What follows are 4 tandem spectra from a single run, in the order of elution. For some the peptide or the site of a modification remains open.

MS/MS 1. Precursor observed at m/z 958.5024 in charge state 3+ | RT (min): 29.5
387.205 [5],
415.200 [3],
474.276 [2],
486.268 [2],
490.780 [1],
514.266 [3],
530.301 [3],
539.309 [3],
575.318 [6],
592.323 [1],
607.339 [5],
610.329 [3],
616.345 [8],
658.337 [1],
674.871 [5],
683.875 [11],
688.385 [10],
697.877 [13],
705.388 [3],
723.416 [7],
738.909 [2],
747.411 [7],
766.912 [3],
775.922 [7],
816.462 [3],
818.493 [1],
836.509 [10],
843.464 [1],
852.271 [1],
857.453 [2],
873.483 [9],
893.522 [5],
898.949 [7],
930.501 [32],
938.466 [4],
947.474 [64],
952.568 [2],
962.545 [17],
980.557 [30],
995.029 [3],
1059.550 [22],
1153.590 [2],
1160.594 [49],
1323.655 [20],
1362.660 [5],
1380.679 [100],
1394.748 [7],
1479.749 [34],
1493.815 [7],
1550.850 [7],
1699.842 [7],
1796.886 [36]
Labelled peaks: 575.318 y5, 816.462 y7 +QL, 873.483 y8 +G, 930.501 y9 +G, 1059.550 y10 +E, 1160.594 y11 +T, 1323.655 y12 +Y, 1380.679 y13 +G, 1479.749 y14 +V, 1699.842 y16 +GY, 1796.886 y17 +P, 898.949 y17 2+, 947.474 y18 2+ +P, 610.329 b5, 723.416 b6 +L, 836.509 b7 +I, 893.522 b8 +G, 980.557 b9 +S, 490.780 b9 2+, 539.309 b10 2+ +P, 616.345 b12 2+ +PG, 1394.748 b13 +Y, 697.877 b13 2+, 1493.815 b14 +V, 747.411 b14 2+, 1550.850 b15 +G, 775.922 b15 2+, 857.453 b16 2+ +Y, 1362.660 y13-H2O, 938.466 y18-H2O 2+, 592.323 b5-H2O, 818.493 b7-H2O, 962.545 b9-H2O, 530.301 b10-H2O 2+, 607.339 b12-H2O 2+, 766.912 b15-H2O 2+, 415.200 internal PPGY, 514.266 internal PPGYV
Possible peptides:
1. [+57.0215]-HTVSKLIGSPPGYVGYTEGGQLTEAVR, probability 35%
2. HTVSK[+57.0215]LIGSPPGYVGYTEGGQLTEAVR, probability 25%
3. H[+57.0215]TVSKLIGSPPGYVGYTEGGQLTEAVR, probability 10%
The fragments leave the site open.

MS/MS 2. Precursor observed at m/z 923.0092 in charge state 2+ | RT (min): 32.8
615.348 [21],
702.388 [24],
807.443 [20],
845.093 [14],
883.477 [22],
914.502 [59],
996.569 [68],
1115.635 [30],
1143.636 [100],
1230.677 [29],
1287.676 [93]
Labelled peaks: 615.348 y7, 702.388 y8 +S, 883.477 b8, 996.569 b9 +I, 1143.636 b10 +F, 1230.677 b11 +S, 1287.676 b12 +G, 1115.635 a10, 914.502 parent-NH3 2+
Possible peptides:
1. PNRPIASFIFSGPTGVGK, probability 90%
Modifications: none
Calculated monoisotopic mass: 1843.9945 Da
Explained intensity: 93%
Specificity: one end was not made by the enzyme

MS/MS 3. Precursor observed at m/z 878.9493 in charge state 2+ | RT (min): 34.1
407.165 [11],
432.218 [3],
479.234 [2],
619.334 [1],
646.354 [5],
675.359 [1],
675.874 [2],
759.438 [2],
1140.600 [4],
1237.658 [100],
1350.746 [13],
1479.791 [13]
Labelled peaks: 432.218 y4, 646.354 y6 +TI, 759.438 y7 +I, 1140.600 y11, 1237.658 y12 +P, 619.334 y12 2+, 1350.746 y13 +L, 675.874 y13 2+, 1479.791 y14 +E
Possible peptides:
1. NYELPD[-18.0106]GQVITIGAER, probability 35%

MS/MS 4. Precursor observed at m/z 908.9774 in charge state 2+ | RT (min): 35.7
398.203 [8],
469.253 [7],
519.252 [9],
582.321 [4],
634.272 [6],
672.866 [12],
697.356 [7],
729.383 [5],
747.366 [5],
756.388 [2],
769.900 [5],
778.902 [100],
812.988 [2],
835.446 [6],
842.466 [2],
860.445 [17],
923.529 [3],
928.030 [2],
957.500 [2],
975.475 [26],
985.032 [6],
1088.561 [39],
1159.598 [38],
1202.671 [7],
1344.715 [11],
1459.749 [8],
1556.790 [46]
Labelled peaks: 519.252 y5, 634.272 y6 +D, 747.366 y7 +I, 860.445 y8 +L, 975.475 y9 +D, 1088.561 y10 +I, 1159.598 y11 +A, 1344.715 y12 +K[+57.0215], 672.866 y12 2+, 1459.749 y13 +D, 1556.790 y14 +P, 778.902 y14 2+, 835.446 y15 2+ +L, 729.383 b6, 842.466 b7 +I, 957.500 b8 +D, 769.900 b14-NH3 2+, 398.203 internal PDK[+57.0215], 697.356 internal PDK[+57.0215]AID
Possible peptides:
1. FLPDK[+57.0215]AIDLIDEAGSR, probability 75%

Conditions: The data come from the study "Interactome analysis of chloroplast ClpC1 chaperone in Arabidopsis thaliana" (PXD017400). The sample comes from Arabidopsis thaliana. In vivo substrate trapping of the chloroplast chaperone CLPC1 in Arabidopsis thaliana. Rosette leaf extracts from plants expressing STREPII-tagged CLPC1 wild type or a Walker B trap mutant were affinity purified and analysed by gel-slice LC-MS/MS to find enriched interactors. The sample: material: rosette leaf, StrepTactin affinity eluate. Protein cleavage by trypsin. The mass spectrometer was Q Exactive.